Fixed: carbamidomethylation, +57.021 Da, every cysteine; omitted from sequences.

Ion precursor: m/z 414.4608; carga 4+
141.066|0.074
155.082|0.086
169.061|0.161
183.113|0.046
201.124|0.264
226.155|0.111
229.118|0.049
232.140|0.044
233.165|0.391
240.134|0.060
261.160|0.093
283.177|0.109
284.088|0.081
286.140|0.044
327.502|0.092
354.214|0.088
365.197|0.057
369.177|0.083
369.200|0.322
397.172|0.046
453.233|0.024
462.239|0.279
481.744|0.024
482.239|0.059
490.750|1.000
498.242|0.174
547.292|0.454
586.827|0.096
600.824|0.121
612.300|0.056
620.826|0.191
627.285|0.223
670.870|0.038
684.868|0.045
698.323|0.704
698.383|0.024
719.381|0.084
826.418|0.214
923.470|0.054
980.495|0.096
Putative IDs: {"EGDLFIGPKAEEHRG": "50%", "EGDIFIGPKAEEHRG": "50%"}
Mass alone cannot separate the I and L versions.
Precursor neutral mass: 1653.814 Da
Interpreted peaks for the leading candidate: 232.140 = y2; 369.200 = y3; 498.242 = y4; 627.285 = y5; 698.323 = y6; 826.418 = y7; 923.470 = y8; 462.239 = y8^2+; 980.495 = y9; 490.750 = y9^2+; 327.502 = y9^3+; 547.292 = y10^2+; 365.197 = y10^3+; 620.826 = y11^2+; 453.233 = y8-18^2+; 481.744 = y9-18^2+; 482.239 = y9-17^2+; 169.061 = b2-18; 284.088 = b3-18; 397.172 = b4-18; 155.082 = int GP; 201.124 = int DL-28; 226.155 = int PK; 229.118 = int DL; 233.165 = int LF-28; 261.160 = int LF; 283.177 = int GPK; 286.140 = int GDL; 354.214 = int GPKA

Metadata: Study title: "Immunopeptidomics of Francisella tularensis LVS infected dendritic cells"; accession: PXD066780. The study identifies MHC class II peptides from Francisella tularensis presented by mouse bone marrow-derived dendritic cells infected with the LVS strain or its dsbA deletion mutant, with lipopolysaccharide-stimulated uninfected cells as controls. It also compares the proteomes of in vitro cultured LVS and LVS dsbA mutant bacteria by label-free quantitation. The experiment did not involve protease digestion of the sample. Acquisition instrument: Q Exactive.